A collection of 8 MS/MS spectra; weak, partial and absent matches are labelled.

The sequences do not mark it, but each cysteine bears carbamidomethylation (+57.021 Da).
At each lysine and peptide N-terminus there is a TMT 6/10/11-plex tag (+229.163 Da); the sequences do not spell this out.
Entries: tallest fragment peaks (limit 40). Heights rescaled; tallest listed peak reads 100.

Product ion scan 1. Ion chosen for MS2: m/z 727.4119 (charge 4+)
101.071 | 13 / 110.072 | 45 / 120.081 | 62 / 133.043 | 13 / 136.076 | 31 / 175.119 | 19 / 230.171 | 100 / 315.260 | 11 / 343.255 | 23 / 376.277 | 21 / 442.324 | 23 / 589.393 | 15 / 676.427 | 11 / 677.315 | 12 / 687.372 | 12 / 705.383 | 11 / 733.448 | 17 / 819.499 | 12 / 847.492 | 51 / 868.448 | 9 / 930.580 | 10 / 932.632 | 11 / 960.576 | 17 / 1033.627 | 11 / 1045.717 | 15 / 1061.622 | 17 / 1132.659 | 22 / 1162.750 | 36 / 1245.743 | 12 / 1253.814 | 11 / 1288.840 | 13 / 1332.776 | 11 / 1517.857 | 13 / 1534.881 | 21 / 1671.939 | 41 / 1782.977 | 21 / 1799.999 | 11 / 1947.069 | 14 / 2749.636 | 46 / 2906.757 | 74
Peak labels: 101.071 = imm(Q), 110.072 = imm(H), 120.081 = imm(F), 175.119 = y1, 230.171 = intact tag, 315.260 = a1, 343.255 = b1, 442.324 = b2, 589.393 = b3, 676.427 = b4, 733.448 = b5, 819.499 = a6, 847.492 = b6, 960.576 = b7, 1162.750 = y5, 1517.857 = y8-NH3, 1534.881 = y8, 1671.939 = y9, 1782.977 = y10-NH3, 1799.999 = y10, 1947.069 = y11
Best candidate: IVFSGNLFQHQEDSKKWR
Match probability: 0.99
Also possible: -
Modified residues: only the fixed ones
Elemental formula: C125[13C]12H211N32[15N]3O34
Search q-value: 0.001
Neutral mass: 2905.618 Da

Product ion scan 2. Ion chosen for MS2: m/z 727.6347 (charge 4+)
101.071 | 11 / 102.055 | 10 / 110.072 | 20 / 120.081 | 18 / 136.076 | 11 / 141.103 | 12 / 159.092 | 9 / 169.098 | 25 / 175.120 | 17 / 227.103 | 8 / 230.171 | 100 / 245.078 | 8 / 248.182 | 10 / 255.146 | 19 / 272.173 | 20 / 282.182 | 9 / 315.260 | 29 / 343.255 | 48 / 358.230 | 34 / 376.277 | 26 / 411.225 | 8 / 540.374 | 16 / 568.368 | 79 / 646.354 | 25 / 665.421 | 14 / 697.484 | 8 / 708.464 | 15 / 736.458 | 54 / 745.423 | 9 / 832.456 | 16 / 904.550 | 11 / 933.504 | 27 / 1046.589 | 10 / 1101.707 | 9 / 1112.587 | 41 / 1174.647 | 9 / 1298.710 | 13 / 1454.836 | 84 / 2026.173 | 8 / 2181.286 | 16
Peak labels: 101.071 = imm(Q), 102.055 = imm(E), 175.120 = y1, 230.171 = intact tag, 255.146 = y2-NH3, 272.173 = y2, 282.182 = int(APL), 358.230 = b2, 411.225 = int(PALE), 540.374 = a4, 568.368 = b4, 646.354 = y6, 665.421 = b5, 708.464 = a6, 736.458 = b6, 745.423 = y7, 832.456 = y8, 904.550 = b8, 933.504 = y9, 1046.589 = y10, 1174.647 = y11
Best candidate: GAPLPAPALEEDDEVQITSVSTSVPR
Match probability: 0.99
Also possible: -
Modified residues: only the fixed ones
Elemental formula: C123[13C]4H208N31[15N]O45
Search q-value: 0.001
Neutral mass: 2906.510 Da

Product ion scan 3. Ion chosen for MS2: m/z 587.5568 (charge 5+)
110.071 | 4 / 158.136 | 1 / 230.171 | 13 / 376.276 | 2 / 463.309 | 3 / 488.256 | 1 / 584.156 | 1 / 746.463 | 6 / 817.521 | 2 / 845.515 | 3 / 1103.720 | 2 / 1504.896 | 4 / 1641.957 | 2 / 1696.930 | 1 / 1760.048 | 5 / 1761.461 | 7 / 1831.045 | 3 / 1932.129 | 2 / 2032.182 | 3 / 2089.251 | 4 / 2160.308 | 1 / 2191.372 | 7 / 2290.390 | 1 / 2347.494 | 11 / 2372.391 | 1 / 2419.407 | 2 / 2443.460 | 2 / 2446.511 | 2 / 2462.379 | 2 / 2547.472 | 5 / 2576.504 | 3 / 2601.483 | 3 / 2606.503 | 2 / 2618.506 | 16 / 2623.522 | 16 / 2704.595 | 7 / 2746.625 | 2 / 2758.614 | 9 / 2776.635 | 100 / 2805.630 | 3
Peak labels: 230.171 = intact tag, 376.276 = y1, 463.309 = y2, 488.256 = b2, 584.156 = precursor-NH3(5+), 746.463 = y5, 817.521 = a3, 845.515 = b3, 1103.720 = y6, 1831.045 = b10, 2089.251 = y13, 2372.391 = b13, 2446.511 = y14
Best candidate: EEKPSVSKEEKPSVSK
Match probability: 0.90
Also possible: -
Modified residues: only the fixed ones
Elemental formula: C116[13C]20H230N25[15N]5O39
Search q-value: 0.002
Neutral mass: 2932.748 Da

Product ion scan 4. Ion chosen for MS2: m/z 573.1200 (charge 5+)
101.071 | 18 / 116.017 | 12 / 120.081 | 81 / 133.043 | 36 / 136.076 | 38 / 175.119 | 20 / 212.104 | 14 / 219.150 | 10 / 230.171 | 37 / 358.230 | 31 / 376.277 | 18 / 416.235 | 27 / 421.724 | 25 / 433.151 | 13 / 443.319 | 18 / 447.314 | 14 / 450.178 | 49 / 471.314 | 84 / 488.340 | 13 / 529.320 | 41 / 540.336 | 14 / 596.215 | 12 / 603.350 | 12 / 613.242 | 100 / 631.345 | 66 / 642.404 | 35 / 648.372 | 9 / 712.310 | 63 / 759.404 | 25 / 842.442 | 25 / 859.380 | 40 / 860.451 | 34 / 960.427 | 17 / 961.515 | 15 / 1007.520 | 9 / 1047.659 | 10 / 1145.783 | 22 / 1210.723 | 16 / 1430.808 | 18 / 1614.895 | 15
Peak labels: 101.071 = imm(Q), 136.076 = imm(Y), 230.171 = intact tag, 376.277 = y1, 416.235 = b2, 447.314 = y2, 529.320 = b3, 642.404 = b4, 1047.659 = y5, 1210.723 = y6, 1430.808 = y8, 1614.895 = y10-CH4SO
Best candidate: GEILIGGQSVTM[Oxidation]GYYKNEAK
Match probability: 0.90
Also possible: -
Modified residues: oxidation on M12
Elemental formula: C119[13C]12H212N27[15N]3O38S
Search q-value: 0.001
Neutral mass: 2860.564 Da

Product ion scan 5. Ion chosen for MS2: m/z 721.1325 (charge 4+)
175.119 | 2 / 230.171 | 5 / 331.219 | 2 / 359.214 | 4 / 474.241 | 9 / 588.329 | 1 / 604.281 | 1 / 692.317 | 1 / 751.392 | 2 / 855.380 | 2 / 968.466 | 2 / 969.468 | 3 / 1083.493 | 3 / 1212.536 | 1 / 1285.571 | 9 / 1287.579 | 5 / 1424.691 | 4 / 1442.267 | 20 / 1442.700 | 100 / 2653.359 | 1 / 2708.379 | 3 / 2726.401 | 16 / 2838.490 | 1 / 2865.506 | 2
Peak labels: 230.171 = intact tag, 331.219 = a1, 359.214 = b1
Best candidate: ELNAEKASTNSETNRGESEK
Match probability: 0.60
Also possible: -
Neutral mass: 2880.501 Da

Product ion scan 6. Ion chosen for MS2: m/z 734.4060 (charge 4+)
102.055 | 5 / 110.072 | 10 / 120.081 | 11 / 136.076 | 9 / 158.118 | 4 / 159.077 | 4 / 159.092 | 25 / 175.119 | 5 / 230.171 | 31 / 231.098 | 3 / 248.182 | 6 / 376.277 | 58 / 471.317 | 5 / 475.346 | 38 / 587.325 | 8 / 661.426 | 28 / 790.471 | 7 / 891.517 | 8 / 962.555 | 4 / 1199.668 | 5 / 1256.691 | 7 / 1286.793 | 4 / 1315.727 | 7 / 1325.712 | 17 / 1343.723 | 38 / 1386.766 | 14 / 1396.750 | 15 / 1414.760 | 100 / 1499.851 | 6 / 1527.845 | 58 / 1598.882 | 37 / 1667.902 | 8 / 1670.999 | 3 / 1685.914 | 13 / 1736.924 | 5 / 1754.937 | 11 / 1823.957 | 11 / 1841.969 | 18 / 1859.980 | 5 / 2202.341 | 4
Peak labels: 102.055 = imm(E), 120.081 = imm(F), 159.077 = int(SA), 159.092 = imm(W), 230.171 = intact tag, 231.098 = int(TE), 376.277 = y1, 475.346 = y2, 661.426 = y3, 790.471 = y4, 891.517 = y5, 962.555 = y6, 1199.668 = b6, 1256.691 = b7, 1315.727 = a8, 1325.712 = b8-H2O, 1343.723 = b8, 1386.766 = a9, 1396.750 = b9-H2O, 1414.760 = b9, 1499.851 = a10, 1527.845 = b10, 1598.882 = b11, 1667.902 = b12-H2O, 1685.914 = b12, 1754.937 = b13-H2O, 1841.969 = b14-H2O, 1859.980 = b14
Best candidate: FKTFGCGSAIASSSLATEWVK
Match probability: 0.99
Also possible: -
Modified residues: only the fixed ones
Elemental formula: C125[13C]12H215N28[15N]3O37S
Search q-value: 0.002
Neutral mass: 2933.595 Da

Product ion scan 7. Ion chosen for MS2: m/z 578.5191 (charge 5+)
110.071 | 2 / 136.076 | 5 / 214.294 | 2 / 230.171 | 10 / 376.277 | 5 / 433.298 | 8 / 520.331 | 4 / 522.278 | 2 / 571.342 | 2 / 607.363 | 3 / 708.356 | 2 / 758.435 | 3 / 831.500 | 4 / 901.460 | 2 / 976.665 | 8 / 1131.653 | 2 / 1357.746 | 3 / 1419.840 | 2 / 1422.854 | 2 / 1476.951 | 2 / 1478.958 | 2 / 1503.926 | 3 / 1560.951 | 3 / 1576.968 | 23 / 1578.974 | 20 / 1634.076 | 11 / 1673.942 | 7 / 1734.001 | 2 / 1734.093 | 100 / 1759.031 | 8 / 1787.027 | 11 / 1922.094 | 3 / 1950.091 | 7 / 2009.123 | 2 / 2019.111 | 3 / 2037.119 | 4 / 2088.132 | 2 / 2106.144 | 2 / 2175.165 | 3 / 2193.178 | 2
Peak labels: 136.076 = imm(Y), 230.171 = intact tag, 376.277 = y1, 433.298 = y2, 520.331 = y3, 607.363 = y4, 831.500 = b3, 1131.653 = b6-NH3, 1673.942 = b11, 1759.031 = a12, 1787.027 = b12, 1922.094 = a13, 1950.091 = b13, 2009.123 = a14, 2019.111 = b14-H2O, 2037.119 = b14, 2106.144 = b15-H2O, 2193.178 = b16-H2O
Best candidate: KEDLFGRPSQGLYSSSASSGK
Match probability: 0.90
Also possible: -
Modified residues: only the fixed ones
Elemental formula: C118[13C]12H209N30[15N]3O40
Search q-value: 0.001
Neutral mass: 2887.559 Da

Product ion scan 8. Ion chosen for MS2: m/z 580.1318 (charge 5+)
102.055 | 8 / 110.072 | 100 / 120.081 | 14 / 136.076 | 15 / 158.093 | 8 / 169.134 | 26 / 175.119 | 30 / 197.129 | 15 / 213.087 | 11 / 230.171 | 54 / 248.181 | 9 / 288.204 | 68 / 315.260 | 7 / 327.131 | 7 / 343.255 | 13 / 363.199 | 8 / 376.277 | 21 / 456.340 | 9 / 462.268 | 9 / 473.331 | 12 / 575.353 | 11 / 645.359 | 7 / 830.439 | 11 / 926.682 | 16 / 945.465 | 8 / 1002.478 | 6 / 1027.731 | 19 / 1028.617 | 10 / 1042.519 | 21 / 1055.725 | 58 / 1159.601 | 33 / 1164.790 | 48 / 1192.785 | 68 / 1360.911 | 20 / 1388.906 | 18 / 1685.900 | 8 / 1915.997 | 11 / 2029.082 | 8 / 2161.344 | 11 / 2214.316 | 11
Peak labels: 102.055 = imm(E), 110.072 = imm(H), 158.093 = y1-NH3, 169.134 = int(PV-CO), 175.119 = y1, 197.129 = int(PV), 213.087 = int(PD), 230.171 = intact tag, 288.204 = y2, 315.260 = a1, 327.131 = int(PDN), 343.255 = b1, 456.340 = b2, 645.359 = y5, 830.439 = y7, 926.682 = b4, 945.465 = y8, 1027.731 = a5, 1042.519 = y9, 1055.725 = b5, 1164.790 = a6, 1192.785 = b6, 1360.911 = a8, 1388.906 = b8
Best candidate: IIIKEHPVIESHPDNALEDLR
Match probability: 0.99
Also possible: -
Modified residues: only the fixed ones
Elemental formula: C124[13C]8H216N32[15N]2O38
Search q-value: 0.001
Neutral mass: 2895.623 Da

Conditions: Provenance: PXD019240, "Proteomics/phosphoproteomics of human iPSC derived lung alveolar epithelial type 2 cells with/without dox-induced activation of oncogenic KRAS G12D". Sample: Homo sapiens. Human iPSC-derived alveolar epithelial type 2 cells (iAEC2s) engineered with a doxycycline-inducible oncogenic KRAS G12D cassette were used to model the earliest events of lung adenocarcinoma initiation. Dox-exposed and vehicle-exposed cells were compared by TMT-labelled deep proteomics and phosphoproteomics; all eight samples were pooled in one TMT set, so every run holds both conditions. Proteins were subjected to digestion with trypsin. Run on Q Exactive HF-X. Processing: isotope clusters collapsed and converted to charge 1; other peaks left as measured.